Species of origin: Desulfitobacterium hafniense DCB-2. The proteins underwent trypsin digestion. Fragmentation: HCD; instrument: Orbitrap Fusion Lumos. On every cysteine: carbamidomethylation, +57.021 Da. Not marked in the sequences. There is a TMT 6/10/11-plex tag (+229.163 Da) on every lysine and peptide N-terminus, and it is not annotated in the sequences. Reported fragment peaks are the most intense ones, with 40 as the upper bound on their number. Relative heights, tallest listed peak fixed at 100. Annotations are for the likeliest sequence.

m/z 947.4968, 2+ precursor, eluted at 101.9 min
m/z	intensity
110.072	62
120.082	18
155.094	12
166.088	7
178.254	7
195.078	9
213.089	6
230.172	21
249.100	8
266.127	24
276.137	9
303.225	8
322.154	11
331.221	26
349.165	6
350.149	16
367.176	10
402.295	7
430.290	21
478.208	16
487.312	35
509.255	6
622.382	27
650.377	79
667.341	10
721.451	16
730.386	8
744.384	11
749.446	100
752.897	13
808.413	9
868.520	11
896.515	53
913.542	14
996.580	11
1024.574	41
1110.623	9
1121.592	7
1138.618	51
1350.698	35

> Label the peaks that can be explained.
166.088: y(1) +F
331.221: b(1) +T
430.290: b(2) +V
487.312: b(3) +G
650.377: b(4) +Y
749.446: b(5) +V
896.515: b(6) +F
1024.574: b(7) +Q
1138.618: b(8) +N
1350.698: b(10) +PD
744.384: b(11)²⁺ +H
808.413: b(12)²⁺ +Q
1121.592: b(8)-NH3
303.225: a(1)
402.295: a(2)
622.382: a(4)
721.451: a(5)
868.520: a(6)
996.580: a(7)
1110.623: a(8)
213.089: int. PD
266.127: int. HQ
276.137: int. FQ
350.149: int. PDH
478.208: int. PDHQ
110.072: H immonium
120.082: F immonium
230.172: intact tag

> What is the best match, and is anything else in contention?
1) TVGYVFQNPDHQIF: 0.99

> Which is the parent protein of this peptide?
ABC transporter related (Dhaf_3888, B8FSB6), residues 394 to 407.

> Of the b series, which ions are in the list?
b1, b2, b3, b4, b5, b6, b7, b8, b10, b11 and b12.

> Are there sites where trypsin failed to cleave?
No, none.